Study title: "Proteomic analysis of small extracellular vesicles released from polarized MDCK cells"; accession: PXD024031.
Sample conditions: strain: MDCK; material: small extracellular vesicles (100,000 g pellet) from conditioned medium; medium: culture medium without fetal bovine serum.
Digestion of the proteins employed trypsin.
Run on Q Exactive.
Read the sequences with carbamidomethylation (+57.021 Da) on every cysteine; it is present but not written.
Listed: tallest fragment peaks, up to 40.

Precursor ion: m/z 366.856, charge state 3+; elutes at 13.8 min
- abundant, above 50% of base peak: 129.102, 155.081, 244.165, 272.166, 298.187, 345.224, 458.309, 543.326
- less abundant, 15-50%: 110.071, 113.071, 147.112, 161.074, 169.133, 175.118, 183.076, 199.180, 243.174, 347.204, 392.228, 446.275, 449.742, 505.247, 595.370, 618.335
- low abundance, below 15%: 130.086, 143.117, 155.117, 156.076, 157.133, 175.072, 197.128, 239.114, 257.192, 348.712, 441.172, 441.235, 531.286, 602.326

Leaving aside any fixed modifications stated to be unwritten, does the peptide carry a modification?
No, none.

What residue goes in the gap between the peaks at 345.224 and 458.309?
With a residue mass of 113.084, leucine or isoleucine (L/I) matches the gap of 113.085.

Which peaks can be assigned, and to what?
[(175.118, "y1 +R"), (345.224, "y3 +AV"), (458.309, "y4 +L"), (595.370, "y5 +H"), (298.187, "y5^2"), (348.712, "y6^2 +T"), (392.228, "y7^2 +S"), (449.742, "y8^2 +D"), (183.076, "b2-H2O"), (441.172, "int DSTH"), (110.071, "immonium H")]

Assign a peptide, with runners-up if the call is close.
1. EADSTHLAVR (confidence 99%)

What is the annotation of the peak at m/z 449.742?
The ion y8^2 gives the peak at m/z 449.742; it corresponds to the last 8 residues (DSTHLAVR), charge 2+.